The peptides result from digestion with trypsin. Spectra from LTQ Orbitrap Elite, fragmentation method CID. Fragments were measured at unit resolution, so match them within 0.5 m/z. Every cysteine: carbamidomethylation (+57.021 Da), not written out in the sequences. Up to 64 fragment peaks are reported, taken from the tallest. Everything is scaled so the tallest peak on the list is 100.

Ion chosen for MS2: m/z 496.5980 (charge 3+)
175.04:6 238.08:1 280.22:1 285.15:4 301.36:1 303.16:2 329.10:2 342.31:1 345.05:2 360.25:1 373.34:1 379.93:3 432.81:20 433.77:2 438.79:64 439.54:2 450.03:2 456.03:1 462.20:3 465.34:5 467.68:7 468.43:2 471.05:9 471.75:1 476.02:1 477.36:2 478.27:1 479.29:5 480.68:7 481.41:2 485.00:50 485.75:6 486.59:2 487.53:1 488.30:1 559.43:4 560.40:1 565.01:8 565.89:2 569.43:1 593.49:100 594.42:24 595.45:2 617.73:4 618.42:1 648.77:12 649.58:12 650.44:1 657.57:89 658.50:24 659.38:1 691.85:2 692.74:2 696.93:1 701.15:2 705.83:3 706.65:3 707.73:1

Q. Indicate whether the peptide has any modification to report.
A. None.

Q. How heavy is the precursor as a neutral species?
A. 1486.772 Da, calculated as (m/z − 1.00728) × 3.

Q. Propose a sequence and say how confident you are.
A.
  SSQGCPIAKWVVR [99%]

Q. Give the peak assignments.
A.
  593.49 y10^2+
  657.57 y11^2+ or b12^2+
  438.79 y11^3+
  485.00 y8^2+
  565.01 y9^2+
  465.34 b9^2+
  559.43 y4
  285.15 b3-H2O
  379.93 y6^2+
  560.40 y4 iso1

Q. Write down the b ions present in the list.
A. b9.

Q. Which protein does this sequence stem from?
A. Methylcytosine dioxygenase TET2 (TET2, Q6N021), residues 1189 to 1201.